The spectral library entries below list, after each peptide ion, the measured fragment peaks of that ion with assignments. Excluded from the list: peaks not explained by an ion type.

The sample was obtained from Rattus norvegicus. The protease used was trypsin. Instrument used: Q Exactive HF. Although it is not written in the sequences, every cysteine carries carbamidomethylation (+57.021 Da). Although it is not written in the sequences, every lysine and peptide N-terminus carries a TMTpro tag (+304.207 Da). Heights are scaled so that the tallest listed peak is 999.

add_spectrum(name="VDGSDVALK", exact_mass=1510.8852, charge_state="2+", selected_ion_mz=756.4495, mz=np.array([305.214,376.288,404.282,451.319,519.309,564.403,576.330,635.368,635.441,663.363,734.509,760.379,778.389,849.463,849.536,877.457,920.501,930.483,936.567,948.495,993.589,1033.584,1061.579,1108.616,1511.891]), int=np.array([84,66,133,214,174,133,25,13,162,30,133,11,315,24,37,192,14,12,22,271,150,15,152,102,999]), label=["whole tag","a(1)","b(1)","y(1)","b(2)","y(2)","b(3)","a(4)","y(3)","b(4)","y(4)","b(5)-H2O","b(5)","a(6)","y(5)","b(6)","a(7)","b(7)-H2O","y(6)","b(7)","y(7)","a(8)","b(8)","y(8)","precursor"])
Match confidence: 99%